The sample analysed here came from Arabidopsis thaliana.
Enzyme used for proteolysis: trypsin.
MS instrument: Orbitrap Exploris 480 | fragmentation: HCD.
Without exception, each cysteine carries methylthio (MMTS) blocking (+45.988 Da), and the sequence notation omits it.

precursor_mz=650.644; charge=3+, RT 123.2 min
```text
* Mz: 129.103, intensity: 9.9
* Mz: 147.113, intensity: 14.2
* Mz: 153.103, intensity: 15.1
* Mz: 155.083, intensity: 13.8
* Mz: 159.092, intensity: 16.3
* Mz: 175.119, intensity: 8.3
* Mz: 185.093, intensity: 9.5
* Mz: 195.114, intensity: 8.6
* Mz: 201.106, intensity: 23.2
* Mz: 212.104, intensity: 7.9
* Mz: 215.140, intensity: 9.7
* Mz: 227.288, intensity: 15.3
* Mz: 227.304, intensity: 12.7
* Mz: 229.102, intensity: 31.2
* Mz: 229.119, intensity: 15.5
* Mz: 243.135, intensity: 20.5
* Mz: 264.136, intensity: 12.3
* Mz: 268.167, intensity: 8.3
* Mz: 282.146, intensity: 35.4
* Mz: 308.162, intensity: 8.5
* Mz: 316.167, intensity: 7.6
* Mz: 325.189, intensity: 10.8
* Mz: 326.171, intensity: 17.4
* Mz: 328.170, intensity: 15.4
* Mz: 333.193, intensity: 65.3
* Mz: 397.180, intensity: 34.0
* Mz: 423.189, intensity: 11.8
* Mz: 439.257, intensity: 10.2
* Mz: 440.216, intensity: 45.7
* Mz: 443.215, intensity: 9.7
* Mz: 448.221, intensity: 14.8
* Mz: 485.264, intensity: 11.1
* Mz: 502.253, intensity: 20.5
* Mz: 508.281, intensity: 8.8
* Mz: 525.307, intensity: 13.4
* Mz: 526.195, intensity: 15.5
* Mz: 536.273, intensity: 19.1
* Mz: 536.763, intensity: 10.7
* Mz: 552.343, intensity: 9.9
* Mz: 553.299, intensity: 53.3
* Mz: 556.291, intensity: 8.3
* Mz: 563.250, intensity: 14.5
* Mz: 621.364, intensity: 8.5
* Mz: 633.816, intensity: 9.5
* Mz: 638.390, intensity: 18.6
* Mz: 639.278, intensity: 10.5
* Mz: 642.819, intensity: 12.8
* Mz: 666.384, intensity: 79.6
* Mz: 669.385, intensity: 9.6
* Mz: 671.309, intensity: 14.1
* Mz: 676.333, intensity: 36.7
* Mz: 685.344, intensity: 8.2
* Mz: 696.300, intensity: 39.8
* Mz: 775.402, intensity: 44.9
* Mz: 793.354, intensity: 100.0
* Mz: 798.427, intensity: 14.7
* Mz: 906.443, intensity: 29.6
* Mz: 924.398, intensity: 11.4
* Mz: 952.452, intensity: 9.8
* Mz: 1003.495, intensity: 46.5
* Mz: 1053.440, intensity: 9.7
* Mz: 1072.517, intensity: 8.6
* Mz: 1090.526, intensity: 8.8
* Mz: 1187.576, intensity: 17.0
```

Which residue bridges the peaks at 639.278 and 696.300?
The spacing comes out at 57.022. That corresponds to glycine (G), residue mass 57.021.

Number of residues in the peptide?
Its length is 17 residues.

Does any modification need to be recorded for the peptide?
Nope.

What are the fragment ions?
ion	m/z
y_1	175.119
y_4	526.195
y_5	639.278
y_6	696.300
y_7	793.354
y_7(2+)	397.180
y_8	924.398
y_9	1053.440
b_2	243.135
b_4	485.264
b_6	669.385
b_7	798.427
a_2	215.140
internal PGL	268.167
internal LMA	316.167
internal ELAE	443.215

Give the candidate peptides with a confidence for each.
LELELAEVEMPGLMACR
Confidence in the match: 99%